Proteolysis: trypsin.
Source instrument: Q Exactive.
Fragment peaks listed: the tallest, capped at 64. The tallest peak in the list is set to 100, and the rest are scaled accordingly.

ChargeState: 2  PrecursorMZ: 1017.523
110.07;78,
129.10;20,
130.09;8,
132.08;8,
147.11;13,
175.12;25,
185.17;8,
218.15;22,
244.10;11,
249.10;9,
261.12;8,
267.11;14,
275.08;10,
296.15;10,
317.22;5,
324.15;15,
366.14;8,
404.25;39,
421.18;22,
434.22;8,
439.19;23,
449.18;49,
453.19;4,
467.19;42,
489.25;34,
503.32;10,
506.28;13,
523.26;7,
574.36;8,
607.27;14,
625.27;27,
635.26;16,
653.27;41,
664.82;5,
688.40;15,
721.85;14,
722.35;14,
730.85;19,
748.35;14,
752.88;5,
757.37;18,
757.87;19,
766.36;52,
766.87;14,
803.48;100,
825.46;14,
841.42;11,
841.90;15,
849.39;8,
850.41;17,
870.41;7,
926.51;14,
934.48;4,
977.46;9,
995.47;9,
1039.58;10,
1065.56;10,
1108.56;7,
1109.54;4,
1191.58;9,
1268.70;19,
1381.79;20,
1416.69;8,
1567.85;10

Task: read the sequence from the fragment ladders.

Precursor m/z 1017.523, charge 2+, neutral mass 2033.031 Da.

y ladder from the C-terminus, baseline water + proton = 19.018:
y1 147.11: +128.09 = K
y2 218.15: +71.04 = A
y3 317.22: +99.07 = V
y4 404.25: +87.03 = S
y5 503.32: +99.07 = V
y6 574.36: +71.04 = A
y7 688.40: +114.04 = N
y8 825.46: +137.06 = H
y9 926.51: +101.05 = T
y10 1039.58: +113.07 = L/I
y12 1268.70: +229.12 = perhaps Q + T (order unknown)
y13 1381.79: +113.09 = L/I
Gap between the last y ion and the whole peptide (MH+): 652.25 = a gap of unknown composition

Take a proton (1.007) as the start and read the b series from the N-terminus:
b(n) 467.19: +466.18 = a gap of unknown composition
b(n) 653.27: +186.08 = W
b(n) 766.36: +113.09 = L/I
b(n) 995.47: +229.11 = perhaps Q + T (order unknown)

These steps get as far as (466.18 Da)WL(229.11 Da)LTHNAVSVAK, leaving the gaps open. Each L may be isoleucine.

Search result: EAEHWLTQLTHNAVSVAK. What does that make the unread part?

466.18 = EAEH (calculated 466.181)
229.11 = TQ (calculated 229.106)
Its calculated mass is 2033.033 Da, and the precursor gives 2033.031.

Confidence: 99%
Identified fragments: 147.11 y1 +K; 218.15 y2 +A; 317.22 y3 +V; 404.25 y4 +S; 503.32 y5 +V; 574.36 y6 +A; 688.40 y7 +N; 825.46 y8 +H; 926.51 y9 +T; 1039.58 y10 +L; 1268.70 y12 +TQ; 1381.79 y13 +L; 1567.85 y14 +W; 467.19 b4; 653.27 b5 +W; 766.36 b6 +L; 995.47 b8 +TQ; 730.85 b12++; 129.10 y1-H2O; 130.09 y1-NH3; 449.18 b4-H2O; 635.26 b5-H2O; 748.35 b6-H2O; 849.39 b7-H2O; 977.46 b8-H2O; 1191.58 b10-H2O; 664.82 b11-H2O++; 721.85 b12-H2O++; 722.35 b12-NH3++; 757.37 b13-H2O++; 757.87 b13-NH3++; 850.41 b15-H2O++; 439.19 a4; 625.27 a5; 249.10 int(EH-H2O); 267.11 int(EH); 296.15 int(HW-CO); 324.15 int(HW); 453.19 int(EHW); 110.07 immonium H